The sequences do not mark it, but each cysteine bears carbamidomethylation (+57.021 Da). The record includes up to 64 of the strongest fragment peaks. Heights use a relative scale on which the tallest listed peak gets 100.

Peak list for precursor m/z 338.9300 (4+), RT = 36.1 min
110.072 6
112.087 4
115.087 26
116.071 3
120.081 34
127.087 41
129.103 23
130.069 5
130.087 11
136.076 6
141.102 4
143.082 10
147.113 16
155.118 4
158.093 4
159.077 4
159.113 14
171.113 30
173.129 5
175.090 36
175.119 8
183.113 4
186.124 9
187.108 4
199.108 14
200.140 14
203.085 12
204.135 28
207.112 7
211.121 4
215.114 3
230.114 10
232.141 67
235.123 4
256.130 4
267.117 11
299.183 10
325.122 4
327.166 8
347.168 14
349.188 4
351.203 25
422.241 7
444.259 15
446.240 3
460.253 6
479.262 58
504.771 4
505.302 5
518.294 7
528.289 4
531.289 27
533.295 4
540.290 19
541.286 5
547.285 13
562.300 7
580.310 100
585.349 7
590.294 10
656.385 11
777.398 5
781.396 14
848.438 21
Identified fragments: [(175.119, "y1+ +R"), (232.141, "y2+ +G"), (347.168, "y3+ +D"), (460.253, "y4+ +I"), (547.285, "y5+ +S"), (781.396, "y7+ +PH"), (504.771, "y9++ +AR"), (540.290, "y10++ +A"), (143.082, "b2+ +AA"), (158.093, "y1-NH3+"), (215.114, "y2-NH3+"), (531.289, "y10-H2O++"), (115.087, "a2+"), (299.183, "internal-AAR"), (110.072, "imm(H)"), (112.087, "imm(R-NH3)")]
Hits:
1. AAMAARPHSIDGR (confidence 0.90)
PTMs: none
Backbone bonds with an ion: 9 of 12
Source protein: Heterogeneous nuclear ribonucleoproteins A2/B1 (HNRNPA2B1, P22626)
Position in protein: 77-89
Residues whose order the peaks leave open: A5-R6, P7-H8

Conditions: Taxon: Homo sapiens. The sample: strain: HEK293T; material: cells; method: Q Exactive, data-dependent MS/MS. Peptides were fragmented with HCD.